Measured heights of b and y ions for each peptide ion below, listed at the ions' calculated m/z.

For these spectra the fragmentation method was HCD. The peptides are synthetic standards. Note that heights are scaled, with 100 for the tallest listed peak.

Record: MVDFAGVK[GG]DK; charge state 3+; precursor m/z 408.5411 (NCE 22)
147.1128 9 y1
231.1162 18 b2
252.6425 8 y3++
262.1397 33 y2
302.1767 11 y4++
330.6874 12 y5++
346.1431 13 b3
366.2060 6 y6++
439.7402 14 y7++
481.7419 2 b8++
493.2115 20 b4
497.2536 16 y8++
504.2776 100 y3
546.7878 18 y9++
564.2487 3 b5
603.3461 25 y4
621.2701 24 b6
660.3675 63 y5
731.4046 33 y6
878.4730 8 y7
993.5000 4 y8

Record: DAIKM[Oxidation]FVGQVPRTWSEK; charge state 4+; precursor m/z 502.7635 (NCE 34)
147.1128 33 y1
187.0713 19 b2
276.1554 3 y2
288.1465 2 b5++
300.1554 13 b3
363.1874 6 y3
428.2504 6 b4
452.2378 16 y7++
501.7720 14 y8++
565.8013 4 y9++
570.2995 13 y14+++
575.2858 11 b5
594.3120 100 y10++
607.9942 8 y15+++
643.8462 16 y11++
717.3804 10 y12++
722.3542 19 b6
790.8981 8 y13++
823.4296 2 b14++
903.4683 30 y7
1002.5367 5 y8
1187.6167 4 y10

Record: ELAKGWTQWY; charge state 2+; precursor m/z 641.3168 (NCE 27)
182.0812 44 y1
243.1339 11 b2
314.1711 3 b3
368.1605 72 y2
442.2660 2 b4
457.7402 3 b8++
496.2191 4 y3
499.2875 3 b5
550.7798 8 b9++
597.2667 3 y4
685.3668 14 b6
786.4145 11 b7
914.4730 100 b8
968.4625 6 y7
1039.4996 22 y8
1100.5524 12 b9
1152.5836 1 y9

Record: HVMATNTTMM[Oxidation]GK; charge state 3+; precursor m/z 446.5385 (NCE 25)
147.1128 18 y1
204.1343 25 y2
237.1346 61 b2
241.6087 8 y4++
351.1697 32 y3
368.1751 21 b3
378.1789 12 b7++
439.2122 63 b4
482.2101 100 y4
540.2599 37 b5
583.2578 83 y5
654.3028 62 b6
684.3055 38 y6
798.3484 10 y7

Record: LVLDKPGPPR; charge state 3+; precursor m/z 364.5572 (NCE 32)
175.1190 18 y1
213.1598 4 b2
262.1530 9 y5++
272.1717 2 y2
326.2005 7 y6++
369.2245 5 y3
383.7140 1 y7++
426.2459 15 y4
440.2560 3 y8++
523.2987 100 y5
651.3937 9 y6
766.4206 11 y7

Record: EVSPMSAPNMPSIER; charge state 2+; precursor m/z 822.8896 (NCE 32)
175.1190 5 y1
229.1183 2 b2
304.1616 2 y2
413.2031 1 b4
472.2369 5 y8++
601.3304 19 y5
665.3181 11 y12++
702.3127 2 b7
708.8341 3 y13++
732.3709 4 y6
846.4138 4 y7
943.4666 100 y8
1014.5037 21 y9
1101.5358 34 y10
1232.5762 11 y11
1329.6290 17 y12
1416.6610 6 y13

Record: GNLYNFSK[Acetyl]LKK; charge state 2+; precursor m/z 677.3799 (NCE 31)
147.1128 26 y1
172.0717 79 b2
275.2078 15 y2
285.1557 62 b3
388.2918 7 y3
448.2191 2 b4
453.7740 9 y7++
535.3057 25 y8++
558.3973 11 y4
591.8477 15 y9++
645.4294 25 y5
648.8691 3 y10++
792.4978 50 y6
906.5407 100 y7
1069.6040 68 y8
1182.6881 15 y9

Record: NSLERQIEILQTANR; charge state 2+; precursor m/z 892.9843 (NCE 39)
175.1190 72 y1
202.0822 56 b2
289.1619 12 y2
315.1663 35 b3
360.1990 16 y3
421.2299 4 b7++
444.2089 21 b4
461.2467 33 y4
485.7513 16 b8++
542.2933 10 b9++
589.3052 27 y5
600.3100 37 b5
662.8646 15 b11++
671.3835 44 y11++
702.3893 41 y6
728.3686 12 b6
735.9048 4 y12++
792.4468 9 y13++
815.4734 54 y7
835.9628 4 y14++
841.4526 17 b7
944.5160 63 y8
970.4952 100 b8
1057.6000 56 y9
1083.5793 46 b9
1185.6586 43 y10
1196.6633 33 b10
1324.7219 31 b11
1425.7697 4 b12
1610.8496 7 b14

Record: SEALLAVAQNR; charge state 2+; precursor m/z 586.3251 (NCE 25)
175.1190 4 y1
217.0819 21 b2
288.1190 54 b3
289.1619 5 y2
401.2031 37 b4
417.2205 12 y3
488.2576 46 y4
514.2871 17 b5
585.3243 17 b6
587.3260 58 y5
658.3631 100 y6
684.3926 7 b7
755.4298 3 b8
771.4471 69 y7
884.5312 15 y8
955.5684 18 y9

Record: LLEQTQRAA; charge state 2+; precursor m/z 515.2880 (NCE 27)
161.0921 2 y2
227.1754 40 b2
317.1932 9 y3
337.6826 1 y6++
356.2180 8 b3
402.2039 6 y7++
435.2456 5 b7++
445.2518 13 y4
458.7460 7 y8++
470.7642 3 b8++
484.2766 3 b4
546.2994 30 y5
585.3243 2 b5
674.3580 39 y6
803.4006 100 y7
869.4839 2 b7
916.4847 16 y8